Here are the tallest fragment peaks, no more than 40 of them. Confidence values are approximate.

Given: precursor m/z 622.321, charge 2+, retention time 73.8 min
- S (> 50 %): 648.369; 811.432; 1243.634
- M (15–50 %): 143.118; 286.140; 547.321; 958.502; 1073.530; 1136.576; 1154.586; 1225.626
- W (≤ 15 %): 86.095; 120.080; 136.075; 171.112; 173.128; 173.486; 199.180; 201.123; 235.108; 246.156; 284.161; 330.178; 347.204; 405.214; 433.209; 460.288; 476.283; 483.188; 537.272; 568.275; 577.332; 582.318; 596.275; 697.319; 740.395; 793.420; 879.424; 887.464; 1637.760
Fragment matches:
86.095 imm(L/I)
120.080 imm(F)
136.075 imm(Y)
143.118 a2+
171.112 b2+
173.128 int. SI-CO
201.123 int. SI
246.156 y2+
286.140 b3+
330.178 y3-NH3+
347.204 y3+
405.214 a4+
433.209 b4+
460.288 y4+
537.272 y9++
547.321 y5+
568.275 a5+
596.275 b5+
648.369 y6+
697.319 b6+
793.420 y7-H2O+
811.432 y7+
879.424 b8-H2O+
958.502 y8+
1073.530 y9+
1136.576 b10-H2O+
1154.586 b10+
1243.634 parent+
Peptide: GIDFYTSITRA
Assignment confidence: secure
Also possible: n/a
Monoisotopic mass: 1242.6245 Da | Bonds covered: 9 of 10 | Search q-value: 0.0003

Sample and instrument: Sample from Homo sapiens. Conditions of this sample: run type: fraction series; strain: SK-N-MC expressing HLA-A*02:01; material: cells; health: Ewing sarcoma; treatment: untreated; extract: HLA class I peptides (bb7.2 immunoprecipitation); fraction: 5. The spectra come from peptides that were not subjected to protease digestion. Which instrument? Orbitrap Fusion.